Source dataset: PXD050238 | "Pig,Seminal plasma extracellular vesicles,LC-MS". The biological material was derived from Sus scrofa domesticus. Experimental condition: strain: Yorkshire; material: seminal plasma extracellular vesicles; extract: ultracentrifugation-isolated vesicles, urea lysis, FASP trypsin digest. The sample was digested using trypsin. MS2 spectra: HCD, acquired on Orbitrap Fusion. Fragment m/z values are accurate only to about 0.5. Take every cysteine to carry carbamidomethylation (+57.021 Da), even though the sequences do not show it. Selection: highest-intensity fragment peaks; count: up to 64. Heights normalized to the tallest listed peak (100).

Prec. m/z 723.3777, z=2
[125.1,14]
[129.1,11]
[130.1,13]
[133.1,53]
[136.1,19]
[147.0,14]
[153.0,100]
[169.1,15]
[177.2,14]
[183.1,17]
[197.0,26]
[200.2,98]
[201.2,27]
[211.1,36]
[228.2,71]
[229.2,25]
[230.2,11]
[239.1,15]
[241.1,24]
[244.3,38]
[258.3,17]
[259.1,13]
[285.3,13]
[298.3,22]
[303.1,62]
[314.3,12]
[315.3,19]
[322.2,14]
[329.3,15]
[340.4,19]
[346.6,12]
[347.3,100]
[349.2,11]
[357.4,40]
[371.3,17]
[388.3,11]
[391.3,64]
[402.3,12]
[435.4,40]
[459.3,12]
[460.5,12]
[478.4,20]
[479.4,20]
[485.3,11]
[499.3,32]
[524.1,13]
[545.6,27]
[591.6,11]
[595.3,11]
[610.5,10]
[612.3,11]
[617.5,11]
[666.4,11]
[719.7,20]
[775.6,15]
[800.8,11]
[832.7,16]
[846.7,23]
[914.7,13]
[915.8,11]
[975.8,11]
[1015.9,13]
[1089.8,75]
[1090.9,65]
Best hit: NLEPCLQIYAPK (confidence 99%)
Precursor mass error: +1.7 ppm; Bond coverage: 10 of 11; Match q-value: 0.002; Observed mass: 1444.741 Da
Annotated peaks:
130.1: y1-NH3
136.1: Imm-Y
147.0: y1
200.2: a2
211.1: b2-NH3
228.2: b2
244.3: y2
298.3: y3-NH3
315.3: y3
329.3: a3
340.4: b3-NH3
357.4: b3
478.4: y4
545.6: y9++
591.6: y5
666.4: y11++
719.7: y6
832.7: y7
1089.8: y9
1090.9: y9 isotope